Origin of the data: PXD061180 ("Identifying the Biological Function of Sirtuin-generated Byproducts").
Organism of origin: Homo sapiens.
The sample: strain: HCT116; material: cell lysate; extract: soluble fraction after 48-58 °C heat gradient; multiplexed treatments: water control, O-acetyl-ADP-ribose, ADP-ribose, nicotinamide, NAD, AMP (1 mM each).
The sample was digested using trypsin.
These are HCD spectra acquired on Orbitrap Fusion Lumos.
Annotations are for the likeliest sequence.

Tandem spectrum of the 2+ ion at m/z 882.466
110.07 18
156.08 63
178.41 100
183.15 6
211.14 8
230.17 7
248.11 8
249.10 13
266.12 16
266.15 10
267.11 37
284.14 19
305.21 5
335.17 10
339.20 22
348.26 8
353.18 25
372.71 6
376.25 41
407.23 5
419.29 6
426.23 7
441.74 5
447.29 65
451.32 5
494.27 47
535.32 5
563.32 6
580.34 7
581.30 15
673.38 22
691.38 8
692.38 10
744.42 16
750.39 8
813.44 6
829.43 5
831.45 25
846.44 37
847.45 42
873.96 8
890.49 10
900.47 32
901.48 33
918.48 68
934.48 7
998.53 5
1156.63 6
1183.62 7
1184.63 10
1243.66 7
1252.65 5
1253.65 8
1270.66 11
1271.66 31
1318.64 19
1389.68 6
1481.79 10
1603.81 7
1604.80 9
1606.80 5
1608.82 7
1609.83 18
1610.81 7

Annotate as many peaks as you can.
110.07 -> immonium H, 156.08 -> y1, 183.15 -> PL-CO internal, 211.14 -> PL internal, 266.12 -> y2-H2O, 266.15 -> PPA internal, 267.11 -> y2-NH3, 284.14 -> y2, 305.21 -> tag ion, 339.20 -> PLQ internal, 348.26 -> a1, 353.18 -> SPPA internal, 376.25 -> b1, 419.29 -> a2, 426.23 -> SPLQ internal, 447.29 -> b2, 494.27 -> y4, 563.32 -> PPASPL internal, 581.30 -> y5, 673.38 -> b4, 744.42 -> b5, 813.44 -> b6-H2O, 829.43 -> y8-NH3, 831.45 -> b6, 846.44 -> y8, 890.49 -> a7, 900.47 -> b7-H2O, 901.48 -> b7-H2O iso1, 918.48 -> b7, 1183.62 -> b10, 1184.63 -> b10 iso1, 1252.65 -> b11-H2O, 1270.66 -> b11

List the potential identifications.
[+304.2071]-AAPEASSPPASPLQH, probability 99%

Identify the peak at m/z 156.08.
Ion: y1. m/z: 156.08. Corresponds to the last residue (H), charge 1+.

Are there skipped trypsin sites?
No site was missed.